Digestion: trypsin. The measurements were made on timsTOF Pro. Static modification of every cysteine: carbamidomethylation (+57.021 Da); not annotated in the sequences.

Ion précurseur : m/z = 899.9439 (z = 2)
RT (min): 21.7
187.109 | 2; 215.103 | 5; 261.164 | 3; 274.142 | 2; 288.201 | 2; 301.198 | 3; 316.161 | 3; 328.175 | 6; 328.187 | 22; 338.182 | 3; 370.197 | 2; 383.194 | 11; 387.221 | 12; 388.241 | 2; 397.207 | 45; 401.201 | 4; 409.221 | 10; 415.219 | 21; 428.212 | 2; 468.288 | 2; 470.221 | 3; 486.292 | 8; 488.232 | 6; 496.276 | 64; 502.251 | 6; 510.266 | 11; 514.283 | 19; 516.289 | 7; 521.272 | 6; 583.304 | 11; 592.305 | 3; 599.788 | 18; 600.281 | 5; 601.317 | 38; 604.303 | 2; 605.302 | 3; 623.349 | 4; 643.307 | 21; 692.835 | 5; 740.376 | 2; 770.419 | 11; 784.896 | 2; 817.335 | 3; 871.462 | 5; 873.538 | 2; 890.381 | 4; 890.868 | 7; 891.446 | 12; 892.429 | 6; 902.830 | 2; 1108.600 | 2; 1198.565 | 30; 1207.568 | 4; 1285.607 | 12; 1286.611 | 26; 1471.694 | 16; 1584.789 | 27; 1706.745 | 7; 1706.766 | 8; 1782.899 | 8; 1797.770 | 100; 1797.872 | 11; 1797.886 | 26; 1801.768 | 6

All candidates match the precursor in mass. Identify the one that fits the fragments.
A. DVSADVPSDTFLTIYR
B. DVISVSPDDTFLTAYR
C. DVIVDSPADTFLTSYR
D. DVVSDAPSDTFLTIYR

DVISVSPDDTFLTAYR, choice B.

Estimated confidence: 0.99
Peak assignments: y2 = 338.18, y3 = 409.22, y4 = 510.27, y5 = 623.35, y6 = 770.42, y7 = 871.46, y10 = 1198.57, y10^2 = 599.79, y11 = 1285.61, y11^2 = 643.31, y12^2 = 692.84, y13 = 1471.69, y14 = 1584.79, b2 = 215.10, b3 = 328.19, b4 = 415.22, b5 = 514.28, b6 = 601.32, b4-H2O = 397.21, b5-H2O = 496.28, b6-H2O = 583.30, a2 = 187.11, a4 = 387.22, a5 = 486.29, precursor-NH3^2 = 891.45